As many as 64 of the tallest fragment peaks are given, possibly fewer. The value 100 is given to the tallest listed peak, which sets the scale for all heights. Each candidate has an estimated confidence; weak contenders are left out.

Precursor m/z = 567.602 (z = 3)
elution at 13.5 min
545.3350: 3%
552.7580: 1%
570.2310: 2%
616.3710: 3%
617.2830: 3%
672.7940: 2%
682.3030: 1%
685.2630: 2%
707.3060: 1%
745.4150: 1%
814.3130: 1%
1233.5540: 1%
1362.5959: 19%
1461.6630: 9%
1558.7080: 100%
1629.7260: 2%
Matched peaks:
ion	m/z
y13	1558.7080
y11	1362.5959
y12	1461.6630
y5	616.3710
y4	545.3350
y10^2	617.2830
y14	1629.7260
PVEEDD internal	685.2630
y11-H2O^2	672.7940
y10	1233.5540
y9^2	552.7580
y6	745.4150
Interpretation: AAPVEEDDEEAELRK, 99%
Molecular formula: C70H113N19O30
Cleavages seen: 9 of 14
Protein match: Vacuolar-sorting protein SNF7 (PDIGIT_LOCUS726, A0A9W4U1I2)
Residues: 206-220
Precursor neutral mass: 1699.784 Da
Stretches of unproven order: D7-E9, E12-K15

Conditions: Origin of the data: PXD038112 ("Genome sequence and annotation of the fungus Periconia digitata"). Taxonomy: Periconia digitata. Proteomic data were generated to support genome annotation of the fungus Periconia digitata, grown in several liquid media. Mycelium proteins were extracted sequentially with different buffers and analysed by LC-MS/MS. Recorded for this sample: strain: Y3 (CNCM I-4278); material: mycelium. Cleaved with trypsin. Analysis was carried out on timsTOF Pro.